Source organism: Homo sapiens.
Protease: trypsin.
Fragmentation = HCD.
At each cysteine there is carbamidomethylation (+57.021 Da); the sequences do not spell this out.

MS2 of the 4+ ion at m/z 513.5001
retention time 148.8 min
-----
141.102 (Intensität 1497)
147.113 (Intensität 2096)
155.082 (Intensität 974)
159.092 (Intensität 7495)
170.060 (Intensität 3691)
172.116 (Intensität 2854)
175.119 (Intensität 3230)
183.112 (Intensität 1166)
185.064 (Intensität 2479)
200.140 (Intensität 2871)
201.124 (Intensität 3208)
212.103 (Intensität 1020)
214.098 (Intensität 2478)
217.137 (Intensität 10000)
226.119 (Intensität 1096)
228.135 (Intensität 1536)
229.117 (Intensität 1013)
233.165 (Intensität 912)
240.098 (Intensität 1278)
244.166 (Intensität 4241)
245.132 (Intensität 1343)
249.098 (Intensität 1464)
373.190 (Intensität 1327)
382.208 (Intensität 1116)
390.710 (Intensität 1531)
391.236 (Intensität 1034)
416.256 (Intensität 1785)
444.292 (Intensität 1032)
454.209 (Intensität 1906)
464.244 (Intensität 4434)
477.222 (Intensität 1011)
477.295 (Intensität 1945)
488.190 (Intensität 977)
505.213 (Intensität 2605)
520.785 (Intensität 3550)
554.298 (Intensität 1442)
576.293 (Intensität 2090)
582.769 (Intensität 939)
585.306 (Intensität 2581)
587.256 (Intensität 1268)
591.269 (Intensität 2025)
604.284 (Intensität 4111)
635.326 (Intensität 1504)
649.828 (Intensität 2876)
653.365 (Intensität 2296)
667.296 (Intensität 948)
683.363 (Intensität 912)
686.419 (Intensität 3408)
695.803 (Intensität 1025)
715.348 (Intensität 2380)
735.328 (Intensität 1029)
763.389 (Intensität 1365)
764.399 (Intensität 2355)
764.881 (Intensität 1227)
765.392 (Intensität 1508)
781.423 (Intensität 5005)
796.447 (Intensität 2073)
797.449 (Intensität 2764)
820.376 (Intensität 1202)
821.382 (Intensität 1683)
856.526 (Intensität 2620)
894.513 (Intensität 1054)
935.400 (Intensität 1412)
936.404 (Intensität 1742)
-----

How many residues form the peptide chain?
The peptide has 16 residues.

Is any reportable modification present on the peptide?
No.

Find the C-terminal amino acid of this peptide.
The residue is arginine (R).

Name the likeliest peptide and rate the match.
EQQHVMEELFQSSFRR (99%)

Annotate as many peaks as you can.
175.119 is y1; 240.098 is b2-H2O; 390.710 is y6 2+; 464.244 is y7 2+; 505.213 is b4-H2O; 520.785 is y8 2+; 585.306 is y9 2+; 604.284 is b5-H2O; 635.326 is y5-NH3; 649.828 is y10 2+; 715.348 is y11 2+; 735.328 is b6-H2O; 763.389 is y6-NH3; 764.881 is y12 2+